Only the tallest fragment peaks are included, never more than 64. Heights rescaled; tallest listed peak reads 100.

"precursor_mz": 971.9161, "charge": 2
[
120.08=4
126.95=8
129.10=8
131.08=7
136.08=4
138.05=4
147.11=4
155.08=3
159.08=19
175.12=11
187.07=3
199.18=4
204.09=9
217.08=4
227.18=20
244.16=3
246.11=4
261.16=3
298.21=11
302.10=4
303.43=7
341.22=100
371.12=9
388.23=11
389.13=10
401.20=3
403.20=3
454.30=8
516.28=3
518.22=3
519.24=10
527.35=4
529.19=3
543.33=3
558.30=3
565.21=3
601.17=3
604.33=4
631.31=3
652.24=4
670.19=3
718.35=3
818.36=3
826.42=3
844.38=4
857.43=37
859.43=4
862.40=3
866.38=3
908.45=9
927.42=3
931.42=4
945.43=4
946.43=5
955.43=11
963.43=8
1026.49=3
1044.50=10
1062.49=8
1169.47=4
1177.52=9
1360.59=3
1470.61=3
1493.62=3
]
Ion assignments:
565.21 → y6
652.24 → y7
227.18 → b2
298.21 → b3
516.28 → b5
631.31 → b6
718.35 → b7
862.40 → b9
963.43 → b10
1062.49 → b11
1177.52 → b12
1493.62 → b15
159.08 → y2-H2O
246.11 → y3-H2O
844.38 → b9-H2O
945.43 → b10-H2O
1044.50 → b11-H2O
1360.59 → b14-H2O
199.18 → a2
302.10 → internal N(deam)GE
389.13 → internal SN(deam)GE
Candidate sequences:
- ILAAM(ox)DSGSTVDNSN(deam)GESAS, 98%
Mods: oxidation on M5 and deamidation on N15; Molecular formula: C75H123N21O37S; Theoretical neutral mass: 1941.8109 Da; Matched intensity: 29%; From protein: Acetyl-CoA carboxylase (ACAC, A0A2B4RGQ1); Position in protein: 2348-2367; Taxon: Stylophora pistillata; Precursor neutral mass: 1941.818 Da

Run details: Protein digestion was performed with trypsin. Ion dissociation was performed by HCD.